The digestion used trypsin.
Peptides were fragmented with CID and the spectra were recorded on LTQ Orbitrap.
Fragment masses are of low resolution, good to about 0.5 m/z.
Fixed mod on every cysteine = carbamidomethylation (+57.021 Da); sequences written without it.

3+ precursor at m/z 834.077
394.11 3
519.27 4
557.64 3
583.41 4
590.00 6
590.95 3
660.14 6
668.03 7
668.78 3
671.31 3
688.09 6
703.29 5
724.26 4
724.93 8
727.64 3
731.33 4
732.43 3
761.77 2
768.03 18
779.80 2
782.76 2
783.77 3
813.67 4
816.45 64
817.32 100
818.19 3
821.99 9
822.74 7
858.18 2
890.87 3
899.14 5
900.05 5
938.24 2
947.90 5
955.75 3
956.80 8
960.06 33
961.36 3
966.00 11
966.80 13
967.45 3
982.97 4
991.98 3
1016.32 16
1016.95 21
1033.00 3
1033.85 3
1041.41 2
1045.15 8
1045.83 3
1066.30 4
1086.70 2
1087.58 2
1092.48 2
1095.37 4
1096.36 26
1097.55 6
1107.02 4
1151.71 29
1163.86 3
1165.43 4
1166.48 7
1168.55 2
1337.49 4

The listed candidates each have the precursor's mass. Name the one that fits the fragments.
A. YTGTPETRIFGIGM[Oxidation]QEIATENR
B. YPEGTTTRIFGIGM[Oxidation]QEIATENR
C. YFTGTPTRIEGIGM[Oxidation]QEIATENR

Option: C; peptide: YFTGTPTRIEGIGM[Oxidation]QEIATENR.

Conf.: confident
What each peak is: 590.00 y5; 960.06 y8; 966.00 y17++; 1016.95 y18++; 1045.15 y19++; 1095.37 y20++; 768.03 b7; 1166.48 b10; 668.78 b12++; 899.14 b16++; 955.75 b17++; 724.93 y20-NH3+++ or y20-H2O+++; 590.95 y5 isotope